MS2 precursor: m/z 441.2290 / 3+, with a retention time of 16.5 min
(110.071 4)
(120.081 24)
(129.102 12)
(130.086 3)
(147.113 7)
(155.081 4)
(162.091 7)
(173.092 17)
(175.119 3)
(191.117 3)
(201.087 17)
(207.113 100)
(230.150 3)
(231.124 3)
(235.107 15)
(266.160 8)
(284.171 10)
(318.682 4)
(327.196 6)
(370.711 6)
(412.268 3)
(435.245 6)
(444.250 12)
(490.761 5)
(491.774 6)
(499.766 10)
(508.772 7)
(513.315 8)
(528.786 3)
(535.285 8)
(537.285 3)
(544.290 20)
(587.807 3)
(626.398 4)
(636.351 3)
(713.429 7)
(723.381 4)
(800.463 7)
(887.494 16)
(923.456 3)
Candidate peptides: {"SFAESSSLTKHK": 0.99}
PTMs: none | Elemental formula: C57H92N16O20 | Monoisotopic mass: 1320.6674 Da | Error: -1.7 ppm | Cleavages seen: 10 of 11 | Neutral mass: 1320.665 Da
Fragment annotation:
- imm(H), 110.071
- imm(F), 120.081
- y1-H2O, 129.102
- y1-NH3, 130.086
- y1, 147.113
- internal AE-CO, 173.092
- internal AE, 201.087
- a2, 207.113
- internal TK, 230.150
- b2, 235.107
- y2-H2O, 266.160
- y2, 284.171
- y3, 412.268
- y8-H2O 2+, 435.245
- y8 2+, 444.250
- y9-H2O 2+, 499.766
- y9 2+, 508.772
- y4, 513.315
- y10-H2O 2+, 535.285
- y10 2+, 544.290
- y5, 626.398
- y6, 713.429
- y7, 800.463
- y8, 887.494

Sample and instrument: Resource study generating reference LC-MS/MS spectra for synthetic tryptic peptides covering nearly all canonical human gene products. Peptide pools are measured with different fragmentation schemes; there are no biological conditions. The sample: run type: standard. The data were collected using HCD fragmentation. Sample: chemically synthesised peptides.